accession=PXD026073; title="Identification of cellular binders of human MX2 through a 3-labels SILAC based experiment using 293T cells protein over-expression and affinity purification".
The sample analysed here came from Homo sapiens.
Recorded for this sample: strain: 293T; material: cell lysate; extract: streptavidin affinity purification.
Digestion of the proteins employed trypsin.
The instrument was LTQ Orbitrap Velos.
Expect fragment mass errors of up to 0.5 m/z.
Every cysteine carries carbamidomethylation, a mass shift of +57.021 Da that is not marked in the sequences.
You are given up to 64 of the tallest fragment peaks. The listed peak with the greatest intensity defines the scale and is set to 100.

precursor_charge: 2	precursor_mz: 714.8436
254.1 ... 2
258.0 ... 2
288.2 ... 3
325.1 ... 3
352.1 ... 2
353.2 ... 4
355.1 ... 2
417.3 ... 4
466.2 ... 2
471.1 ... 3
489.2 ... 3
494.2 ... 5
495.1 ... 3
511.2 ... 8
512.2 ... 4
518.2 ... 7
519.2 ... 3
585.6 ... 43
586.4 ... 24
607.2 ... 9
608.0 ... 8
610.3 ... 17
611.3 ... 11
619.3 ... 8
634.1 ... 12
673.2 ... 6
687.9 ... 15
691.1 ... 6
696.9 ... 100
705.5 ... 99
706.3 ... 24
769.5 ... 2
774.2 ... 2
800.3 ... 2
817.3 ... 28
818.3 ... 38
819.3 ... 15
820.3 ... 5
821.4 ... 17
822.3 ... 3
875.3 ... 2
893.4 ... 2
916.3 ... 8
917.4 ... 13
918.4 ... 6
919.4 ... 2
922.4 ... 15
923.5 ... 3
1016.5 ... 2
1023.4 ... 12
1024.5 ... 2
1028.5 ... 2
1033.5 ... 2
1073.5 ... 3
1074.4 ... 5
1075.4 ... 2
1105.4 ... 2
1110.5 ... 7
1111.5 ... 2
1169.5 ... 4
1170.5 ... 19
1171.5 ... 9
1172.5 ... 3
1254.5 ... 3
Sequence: CPPGVVPACHNSK(+6)
Confidence: tentative
Measured neutral mass: 1427.673 Da
Fragment annotation:
1074.4	y10+
258.0	b2+
355.1	b3+
511.2	b5+
610.3	b6+
586.4	y11++ or b11-H2O++
705.5	precursor-H2O++